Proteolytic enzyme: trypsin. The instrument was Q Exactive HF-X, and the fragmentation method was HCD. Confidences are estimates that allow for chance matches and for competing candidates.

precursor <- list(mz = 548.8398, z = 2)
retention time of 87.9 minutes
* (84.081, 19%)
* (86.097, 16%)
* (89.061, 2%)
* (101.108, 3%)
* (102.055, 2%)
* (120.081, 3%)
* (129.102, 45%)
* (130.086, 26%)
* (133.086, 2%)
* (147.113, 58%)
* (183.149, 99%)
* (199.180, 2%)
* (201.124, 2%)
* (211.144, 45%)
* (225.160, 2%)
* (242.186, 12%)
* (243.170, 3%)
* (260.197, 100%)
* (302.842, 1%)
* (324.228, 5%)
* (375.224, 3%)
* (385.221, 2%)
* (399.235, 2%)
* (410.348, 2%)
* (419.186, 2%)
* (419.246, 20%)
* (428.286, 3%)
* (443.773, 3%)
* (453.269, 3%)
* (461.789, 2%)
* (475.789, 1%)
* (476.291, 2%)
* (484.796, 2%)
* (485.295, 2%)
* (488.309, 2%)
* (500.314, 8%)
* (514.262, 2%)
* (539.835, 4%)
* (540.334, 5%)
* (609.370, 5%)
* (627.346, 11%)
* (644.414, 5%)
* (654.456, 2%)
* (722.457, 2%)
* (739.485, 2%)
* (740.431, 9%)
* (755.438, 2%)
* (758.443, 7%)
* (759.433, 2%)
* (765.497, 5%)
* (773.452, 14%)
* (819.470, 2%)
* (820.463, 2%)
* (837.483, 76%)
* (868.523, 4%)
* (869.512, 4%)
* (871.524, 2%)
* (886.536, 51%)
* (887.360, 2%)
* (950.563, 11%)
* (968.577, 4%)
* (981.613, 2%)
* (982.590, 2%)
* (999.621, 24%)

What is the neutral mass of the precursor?
Taking the proton mass 1.00728 off the m/z and then multiplying by 2 gives 1095.665 Da.

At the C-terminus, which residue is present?
K (lysine).

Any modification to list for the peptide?
No, nothing to report.

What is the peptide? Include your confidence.
PLLERLDLK
Certainty: 99%
Other candidates: n/a

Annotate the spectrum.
{"84.081": "immonium K-NH3", "86.097": "immonium L/I", "101.108": "immonium K", "102.055": "immonium E", "129.102": "y1-H2O", "130.086": "y1-NH3", "147.113": "y1", "183.149": "a2", "211.144": "b2", "242.186": "y2-H2O", "243.170": "y2-NH3", "260.197": "y2", "324.228": "b3", "375.224": "y3", "385.221": "internal RLD", "399.235": "internal LER", "419.246": "b7²⁺", "443.773": "y7²⁺", "453.269": "b4", "475.789": "b8²⁺", "488.309": "y4", "500.314": "y8²⁺", "514.262": "internal ERLD", "539.835": "precursor-H2O²⁺", "540.334": "precursor-H2O²⁺ isotope", "609.370": "b5", "644.414": "y5", "722.457": "b6", "755.438": "y6-H2O", "773.452": "y6", "819.470": "b7-H2O", "820.463": "b7-NH3", "837.483": "b7", "868.523": "y7-H2O", "869.512": "y7-NH3", "886.536": "y7", "950.563": "b8", "981.613": "y8-H2O", "982.590": "y8-NH3", "999.621": "y8"}

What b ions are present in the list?
b2, b3, b4, b5, b6, b7 and b8.

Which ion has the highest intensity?
m/z 260.197 is labelled y2, which refers to the last 2 residues (LK), charge 1+.